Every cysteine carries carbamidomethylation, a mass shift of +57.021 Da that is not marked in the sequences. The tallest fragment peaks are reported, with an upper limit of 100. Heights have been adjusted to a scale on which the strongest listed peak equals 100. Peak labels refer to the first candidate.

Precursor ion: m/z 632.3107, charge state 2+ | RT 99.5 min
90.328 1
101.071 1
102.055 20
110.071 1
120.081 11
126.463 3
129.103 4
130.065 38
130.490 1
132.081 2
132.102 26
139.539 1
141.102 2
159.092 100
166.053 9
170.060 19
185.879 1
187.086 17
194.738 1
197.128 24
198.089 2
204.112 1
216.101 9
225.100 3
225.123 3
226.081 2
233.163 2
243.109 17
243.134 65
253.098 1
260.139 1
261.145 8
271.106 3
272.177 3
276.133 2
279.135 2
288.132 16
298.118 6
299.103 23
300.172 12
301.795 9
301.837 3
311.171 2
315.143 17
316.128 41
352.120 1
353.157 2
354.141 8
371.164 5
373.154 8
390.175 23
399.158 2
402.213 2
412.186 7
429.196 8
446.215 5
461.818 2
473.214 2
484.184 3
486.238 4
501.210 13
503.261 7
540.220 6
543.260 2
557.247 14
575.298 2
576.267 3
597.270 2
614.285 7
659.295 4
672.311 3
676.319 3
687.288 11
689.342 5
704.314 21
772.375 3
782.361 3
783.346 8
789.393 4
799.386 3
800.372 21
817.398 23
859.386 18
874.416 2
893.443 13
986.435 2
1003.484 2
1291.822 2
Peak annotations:
ion	m/z
immonium Q	101.071
immonium E	102.055
immonium F	120.081
y1	132.102
immonium W	159.092
QN internal	243.109
y2-H2O	243.134
y2	261.145
IW-CO internal	272.177
QF internal	276.133
WE-CO internal	288.132
b2-NH3	298.118
IW internal	300.172
b2	315.143
WE internal	316.128
NQF internal	390.175
NQFI internal	503.261
b4-NH3	540.220
b4	557.247
QFIW internal	575.298
a5	676.319
b5-NH3	687.288
b5	704.314
b6-H2O	799.386
b6-NH3	800.372
b6	817.398
b7	1003.484
ID: WQNQFIWEL
Certainty: 99%
Competing matches: none
PTMs: none
Elemental formula: C62H82N14O15
Monoisotopic mass: 1262.6084 Da
Mass error: -1.2 ppm
Bonds covered: 6 of 8
From protein: Hemerythrin-like domain-containing protein (SMACR_07679, A0A8S8ZVJ3)
Position in protein: 79-87
Taxon: Sordaria macrospora
Neutral mass: 1262.607 Da
Specificity: one end was not made by the enzyme
Order not shown by the fragments: W1-Q2, N3-Q4

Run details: Source species: Sordaria macrospora. Recorded for this sample: strain: R19027 (wild type); genotype: wild type; genome: PRJNA391581; material: mycelium; time: 7 days; medium: BMM liquid medium; method: trypsin digestion, pH 8. Digestion enzyme: trypsin.